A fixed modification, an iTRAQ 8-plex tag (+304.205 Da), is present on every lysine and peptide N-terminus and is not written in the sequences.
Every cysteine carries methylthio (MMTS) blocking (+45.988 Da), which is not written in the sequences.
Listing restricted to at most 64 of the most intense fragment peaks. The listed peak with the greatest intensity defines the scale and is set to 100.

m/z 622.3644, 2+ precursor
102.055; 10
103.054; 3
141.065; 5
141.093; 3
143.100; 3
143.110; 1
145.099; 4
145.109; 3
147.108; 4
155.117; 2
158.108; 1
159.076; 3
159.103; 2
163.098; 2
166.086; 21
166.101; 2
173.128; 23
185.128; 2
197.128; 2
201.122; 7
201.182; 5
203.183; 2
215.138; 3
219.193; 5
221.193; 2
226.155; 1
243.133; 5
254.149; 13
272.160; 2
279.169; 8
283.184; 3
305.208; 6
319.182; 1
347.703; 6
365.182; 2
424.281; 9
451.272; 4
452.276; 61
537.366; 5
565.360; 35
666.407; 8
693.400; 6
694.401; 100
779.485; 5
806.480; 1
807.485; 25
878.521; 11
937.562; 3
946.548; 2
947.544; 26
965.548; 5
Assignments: 166.086 = y1+ +F; 279.169 = y2+ +L; 452.276 = b1+ +F; 565.360 = b2+ +I; 694.401 = b3+ +E; 807.485 = b4+ +L; 878.521 = b5+ +A; 965.548 = b6+ +S; 947.544 = b6-H2O+; 424.281 = a1+; 537.366 = a2+; 666.407 = a3+; 779.485 = a4+; 937.562 = a6+; 141.065 = internal-AS-H2O; 159.076 = internal-AS; 173.128 = internal-SL-CO; 185.128 = internal-LA; 201.122 = internal-SL; 215.138 = internal-IE-CO; 243.133 = internal-IE; 254.149 = internal-LAS-H2O; 272.160 = internal-LAS; 102.055 = E immonium; 305.208 = tag ion
Peptide candidates: {"FIELASLF": "firm, 99%"}
Modified residues: only the fixed ones; Calculated monoisotopic mass: 1242.7167 Da; Precursor error: -2.0 ppm; Share of listed intensity explained: 84%; Bond coverage: 7 of 7; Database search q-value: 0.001; Taxon: Trichinella pseudospiralis; Neutral mass: 1242.714 Da; Order not fixed by the main ion series: none

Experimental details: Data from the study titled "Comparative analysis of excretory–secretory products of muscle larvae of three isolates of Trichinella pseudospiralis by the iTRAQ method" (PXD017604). The biological source of the sample is Trichinella pseudospiralis. Sample conditions: material: excretory-secretory products of muscle larvae; time: muscle larva stage; isolates mixed: USA, Australia, Russia (2 channels each). Protein digestion was performed with trypsin. The spectra were recorded on Q Exactive.